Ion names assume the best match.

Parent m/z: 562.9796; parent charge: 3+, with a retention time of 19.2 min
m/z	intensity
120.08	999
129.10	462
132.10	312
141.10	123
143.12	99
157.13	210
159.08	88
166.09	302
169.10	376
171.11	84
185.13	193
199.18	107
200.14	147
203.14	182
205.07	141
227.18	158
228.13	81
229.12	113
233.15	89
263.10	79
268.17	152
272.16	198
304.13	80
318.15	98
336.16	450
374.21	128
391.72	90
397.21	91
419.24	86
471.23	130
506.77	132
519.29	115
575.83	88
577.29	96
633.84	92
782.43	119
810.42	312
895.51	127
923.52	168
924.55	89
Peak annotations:
| m/z | ion |
|---|---|
| 120.08 | F immonium |
| 157.13 | a2 |
| 166.09 | y1 |
| 185.13 | b2 |
| 228.13 | internal IGG |
| 263.10 | y2-NH3 |
| 575.83 | b12²⁺ |
| 923.52 | b9 |
Proposed sequence: IAKAKENPAIGGIGSNF (very likely, 90%)
PTMs: none
Calculated mass: 1685.9101 Da
Precursor error: +4.1 ppm
Backbone bonds with an ion: 4 of 16
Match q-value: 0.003
Protein: Multidrug efflux system protein (NITMOv2_0025, A0A0K2G6J6)
Position in protein: 700-716
Organism: Nitrospira moscoviensis
Measured neutral mass: 1685.917 Da
Order not fixed by the main ion series: I1-A2, K3-A9, I10-G12, I13-N16

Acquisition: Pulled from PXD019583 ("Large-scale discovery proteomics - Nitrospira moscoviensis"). Taxonomy: Nitrospira moscoviensis. Proteins were cut into peptides with chymotrypsin. Spectra from Q Exactive.